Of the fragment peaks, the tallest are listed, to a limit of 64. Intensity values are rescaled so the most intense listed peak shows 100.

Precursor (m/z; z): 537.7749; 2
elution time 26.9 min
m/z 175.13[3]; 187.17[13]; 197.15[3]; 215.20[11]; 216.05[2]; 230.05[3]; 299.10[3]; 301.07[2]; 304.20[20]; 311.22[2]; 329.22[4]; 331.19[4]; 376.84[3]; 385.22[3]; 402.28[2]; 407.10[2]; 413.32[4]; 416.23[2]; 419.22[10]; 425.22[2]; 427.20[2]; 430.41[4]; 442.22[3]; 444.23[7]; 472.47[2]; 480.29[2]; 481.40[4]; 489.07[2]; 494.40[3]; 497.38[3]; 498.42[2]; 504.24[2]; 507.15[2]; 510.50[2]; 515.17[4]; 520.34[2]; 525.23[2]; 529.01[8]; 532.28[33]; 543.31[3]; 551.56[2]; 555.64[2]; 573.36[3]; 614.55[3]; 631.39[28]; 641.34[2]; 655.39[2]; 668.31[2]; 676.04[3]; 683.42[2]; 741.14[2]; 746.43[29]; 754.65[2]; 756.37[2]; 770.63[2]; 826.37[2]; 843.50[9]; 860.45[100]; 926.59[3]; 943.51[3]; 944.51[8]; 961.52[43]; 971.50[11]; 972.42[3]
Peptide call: LTNDVLDER (prob. 0.99)
PTMs: none; Formula: C44H75N13O18; Monoisotopic mass: 1073.5353 Da; Precursor error: -0.1 ppm; Matched intensity: 74%; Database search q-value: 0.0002
Fragment annotation:
175.13  y1
304.20  y2
419.22  y3
532.28  y4
631.39  y5
746.43  y6
860.45  y7
961.52  y8
481.40  y8 2+
215.20  b2
329.22  b3
444.23  b4
543.31  b5
402.28  y3-NH3
843.50  y7-NH3
943.51  y8-H2O
944.51  y8-NH3
197.15  b2-H2O
311.22  b3-H2O
427.20  b4-NH3
525.23  b5-H2O
187.17  a2

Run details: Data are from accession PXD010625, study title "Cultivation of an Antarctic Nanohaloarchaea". Proteolysis: trypsin. The instrument used was Orbitrap Fusion Lumos. The fragment scans are low resolution (about ±0.5 m/z).